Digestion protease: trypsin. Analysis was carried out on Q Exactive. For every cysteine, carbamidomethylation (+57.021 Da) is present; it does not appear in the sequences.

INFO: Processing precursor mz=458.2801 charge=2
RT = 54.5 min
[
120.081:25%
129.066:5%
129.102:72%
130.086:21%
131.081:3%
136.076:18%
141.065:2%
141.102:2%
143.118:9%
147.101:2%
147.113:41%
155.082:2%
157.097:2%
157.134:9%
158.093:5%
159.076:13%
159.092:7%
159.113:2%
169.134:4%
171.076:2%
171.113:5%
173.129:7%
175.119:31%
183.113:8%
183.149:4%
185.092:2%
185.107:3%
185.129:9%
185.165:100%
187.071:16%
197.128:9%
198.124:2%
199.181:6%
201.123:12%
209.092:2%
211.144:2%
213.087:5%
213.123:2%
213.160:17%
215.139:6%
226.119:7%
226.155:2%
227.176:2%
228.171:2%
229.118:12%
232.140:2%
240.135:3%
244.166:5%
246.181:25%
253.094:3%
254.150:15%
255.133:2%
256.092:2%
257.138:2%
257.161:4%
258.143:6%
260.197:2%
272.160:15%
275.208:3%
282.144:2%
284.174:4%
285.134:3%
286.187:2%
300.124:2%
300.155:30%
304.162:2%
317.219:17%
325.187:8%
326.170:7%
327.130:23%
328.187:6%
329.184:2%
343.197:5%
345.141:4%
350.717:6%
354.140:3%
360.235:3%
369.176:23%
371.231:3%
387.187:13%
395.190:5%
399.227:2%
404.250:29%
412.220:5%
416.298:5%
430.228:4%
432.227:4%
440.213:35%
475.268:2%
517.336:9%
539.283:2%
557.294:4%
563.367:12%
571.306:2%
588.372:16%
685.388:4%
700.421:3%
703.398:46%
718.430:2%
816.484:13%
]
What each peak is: 147.113 [y1 +K], 246.181 [y2 +V], 317.219 [y3 +A], 404.250 [y4 +S], 517.336 [y5 +L], 588.372 [y6 +A], 703.398 [y7 +D], 816.484 [y8 +L], 213.160 [b2 +VL], 328.187 [b3 +D], 399.227 [b4 +A], 129.102 [y1-H2O], 130.086 [y1-NH3], 228.171 [y2-H2O], 685.388 [y7-H2O], 343.197 [y7-H2O²⁺], 185.165 [a2], 371.231 [a4], 240.135 [SAV-H2O internal], 254.150 [ALS-H2O internal], 258.143 [SAV internal], 272.160 [ALS internal], 300.155 [LDA internal], 387.187 [DALS internal]
Candidates, best first:
1) VLDALSAVK, probability 99%
Modified residues: none
Elemental formula: C41H74N10O13
Calculated monoisotopic mass: 914.5437 Da
Intensity explained: 52%
Order taken from the database: none